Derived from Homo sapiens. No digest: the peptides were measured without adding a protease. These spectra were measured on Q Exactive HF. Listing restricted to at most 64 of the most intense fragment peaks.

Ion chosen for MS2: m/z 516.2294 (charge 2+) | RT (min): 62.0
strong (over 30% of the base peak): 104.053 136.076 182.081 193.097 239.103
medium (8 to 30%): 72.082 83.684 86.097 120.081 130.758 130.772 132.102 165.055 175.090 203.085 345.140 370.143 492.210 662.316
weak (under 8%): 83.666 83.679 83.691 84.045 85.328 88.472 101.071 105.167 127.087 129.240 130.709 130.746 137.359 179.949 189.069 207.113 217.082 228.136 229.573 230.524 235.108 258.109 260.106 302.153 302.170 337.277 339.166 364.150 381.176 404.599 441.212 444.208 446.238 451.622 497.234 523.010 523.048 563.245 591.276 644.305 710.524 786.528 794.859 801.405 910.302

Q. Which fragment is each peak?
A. 182.081 y1 +Y | 239.103 y2 +G | 370.143 y3 +M | 235.108 b2 +FS | 364.150 b3 +E | 492.210 b4 +Q | 591.276 b5 +V | 662.316 b6 +A | 644.305 b6-H2O | 207.113 a2 | 175.090 int AM-CO | 189.069 int MG | 203.085 int AM | 217.082 int SE | 228.136 int QV | 258.109 int EQ | 260.106 int AMG | 302.153 int VAM | 345.140 int SEQ | 444.208 int SEQV | 72.082 immonium V | 84.045 immonium E-H2O | 101.071 immonium Q | 104.053 immonium M | 120.081 immonium F | 136.076 immonium Y

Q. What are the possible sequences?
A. {"FSEQVAMGY": "99%"}